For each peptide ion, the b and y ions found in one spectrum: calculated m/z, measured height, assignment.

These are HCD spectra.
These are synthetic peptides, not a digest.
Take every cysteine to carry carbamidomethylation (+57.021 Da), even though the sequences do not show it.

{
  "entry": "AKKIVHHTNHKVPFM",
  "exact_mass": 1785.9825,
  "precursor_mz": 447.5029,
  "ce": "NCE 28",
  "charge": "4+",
  "peak_mz": [150.058,200.139,297.127,328.234,339.227,343.870,389.556,394.180,407.756,432.255,441.318,465.277,487.250,493.248,497.628,515.301,529.957,540.387,546.651,555.779,572.656,583.831,621.343,624.309,647.878,677.446,697.412,730.385],
  "y": [9999,1700,700,400,800,200,600,1400,700,1300,400,2700,200,300,3300,7499,1999,300,8700,800,400,500,500,300,900,400,1999,400],
  "annotation": ["y1","b2","y2","b3","b6^2","b9^3","b10^3","y3","b7^2","b11^3","b4","b12^3","y8^2","y4","b13^3","b9^2","y13^3","b5","b14^3","y9^2","y14^3","b10^2","y5","y10^2","b11^2","b6","b12^2","y12^2"]
}

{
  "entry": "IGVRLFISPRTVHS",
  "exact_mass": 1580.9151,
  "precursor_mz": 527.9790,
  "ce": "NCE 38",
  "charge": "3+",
  "peak_mz": [106.050,171.113,243.109,270.181,348.693,426.282,539.366,570.356,620.880,670.414,686.435,696.379,734.923,738.944,783.411,799.519,886.551,896.495,1043.563],
  "y": [1400,1300,2199,200,200,1000,500,4299,7597,9999,3100,1400,3200,600,1800,900,900,600,400],
  "annotation": ["y1","b2","y2","b3","y6^2","b4","b5","b10^2","b11^2","b12^2","b6","y6","y13^2","b13^2","y7","b7","b8","y8","y9"]
}

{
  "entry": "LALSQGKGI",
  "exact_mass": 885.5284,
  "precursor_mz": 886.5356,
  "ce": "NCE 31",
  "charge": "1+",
  "peak_mz": [185.128,298.213,317.218,374.240,385.245,502.298,513.303,570.325,589.330,698.420,702.414,755.441,773.452],
  "y": [5097,4599,6601,9999,3000,6000,3300,3000,9701,7597,5497,8998,4699],
  "annotation": ["b2","b3","y3","y4","b4","y5","b5","b6","y6","b7","y7","b8","y8"]
}

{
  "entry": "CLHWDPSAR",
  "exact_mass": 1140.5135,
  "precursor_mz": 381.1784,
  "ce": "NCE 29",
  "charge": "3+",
  "peak_mz": [175.119,215.624,246.156,333.188,356.647,411.181,430.241,434.707,545.268,597.260,712.287,731.347],
  "y": [1999,2400,1600,4499,800,2900,9999,600,500,300,900,700],
  "annotation": ["y1","y4^2","y2","y3","b5^2","b3","y4","y7^2","y5","b4","b5","y6"]
}

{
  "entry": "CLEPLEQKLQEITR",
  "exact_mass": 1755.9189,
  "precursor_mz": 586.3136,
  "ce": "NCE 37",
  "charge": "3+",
  "peak_mz": [175.119,274.122,276.167,389.251,403.165,444.269,500.217,508.298,518.293,572.820,629.362,646.352,677.888,742.409,759.436,887.531,1015.589,1144.632,1257.716],
  "y": [2300,5800,1400,2099,3300,1000,200,400,2900,1100,2500,7001,5000,600,9999,6098,4599,4699,1400],
  "annotation": ["y1","b2","y2","y3","b3","y7^2","b4","y8^2","y4","y9^2","y10^2","y5","y11^2","y12^2","y6","y7","y8","y9","y10"]
}

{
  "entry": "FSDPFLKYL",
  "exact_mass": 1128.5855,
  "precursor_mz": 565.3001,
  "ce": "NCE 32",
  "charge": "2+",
  "peak_mz": [132.102,235.108,295.165,350.135,390.736,423.260,447.187,448.250,536.344,594.256,683.413,707.340,780.465,835.435,895.492,982.524,998.498],
  "y": [1800,4699,3899,3100,7699,8300,2099,800,3798,1100,2300,2400,9999,300,1899,2199,1000],
  "annotation": ["y1","b2","y2","b3","y6^2","y3","b4","y7^2","y4","b5","y5","b6","y6","b7","y7","y8","b8"]
}

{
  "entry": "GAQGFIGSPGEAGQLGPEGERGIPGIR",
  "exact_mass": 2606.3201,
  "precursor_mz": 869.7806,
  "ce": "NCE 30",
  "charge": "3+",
  "peak_mz": [129.066,175.119,257.124,314.146,442.277,461.214,574.298,590.825,612.383,619.336,631.320,675.878,718.352,768.418,803.937,868.458,896.969,945.495,954.548,989.011,1017.522,1074.064,1147.598,1176.109],
  "y": [330,439,549,879,439,989,439,110,220,439,220,220,220,439,1099,220,439,7031,330,1867,9999,4065,769,1758],
  "annotation": ["b2","y1","b3","b4","y4","b5","b6","y11^2","y6","y12^2","b7","y13^2","b8","y15^2","y16^2","y17^2","y18^2","y19^2","y9","y20^2","y21^2","y22^2","y23^2","y24^2"]
}